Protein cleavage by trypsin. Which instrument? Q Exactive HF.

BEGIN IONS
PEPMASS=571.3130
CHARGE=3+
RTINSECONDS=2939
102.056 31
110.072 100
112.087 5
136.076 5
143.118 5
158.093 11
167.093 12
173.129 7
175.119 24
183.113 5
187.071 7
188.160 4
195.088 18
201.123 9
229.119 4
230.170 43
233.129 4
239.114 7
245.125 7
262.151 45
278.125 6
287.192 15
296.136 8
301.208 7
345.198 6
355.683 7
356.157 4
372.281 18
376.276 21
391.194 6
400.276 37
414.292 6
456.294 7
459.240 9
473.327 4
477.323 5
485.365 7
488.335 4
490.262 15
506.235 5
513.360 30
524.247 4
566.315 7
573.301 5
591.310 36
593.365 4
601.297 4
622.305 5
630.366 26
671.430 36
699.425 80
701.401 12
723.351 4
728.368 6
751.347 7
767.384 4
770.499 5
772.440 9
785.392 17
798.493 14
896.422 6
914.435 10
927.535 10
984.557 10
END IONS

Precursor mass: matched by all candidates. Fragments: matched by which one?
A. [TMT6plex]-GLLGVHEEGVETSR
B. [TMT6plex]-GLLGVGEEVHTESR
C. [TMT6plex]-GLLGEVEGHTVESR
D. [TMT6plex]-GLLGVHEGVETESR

The answer is C.

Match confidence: 0.99
Annotation:
imm. H: 110.072
b(5): 699.425
y(2): 262.151
cleaved tag: 230.170
b(2): 400.276
y(5): 591.310
a(5): 671.430
imm. E: 102.056
b(3): 513.360
y(1): 175.119
a(2): 372.281
int. GH: 195.088
y(7): 785.392
b(1): 287.192
y(4): 490.262
b(6): 798.493
int. GH-28: 167.093
y(1)-17: 158.093
b(8): 984.557
y(8): 914.435
b(7): 927.535
int. TV: 201.123
int. GHT: 296.136
int. GE: 187.071
y(6)-18^2: 355.683
int. TV-28: 173.129
int. HT: 239.114
y(2)-17: 245.125
a(3): 485.365
y(3): 391.194
int. GHT-18: 278.125
y(6): 728.368
y(8)-18: 896.422
a(6): 770.499
imm. R-17: 112.087
int. TV-18: 183.113
y(5)-18: 573.301
y(7)-18: 767.384
int. EV: 229.119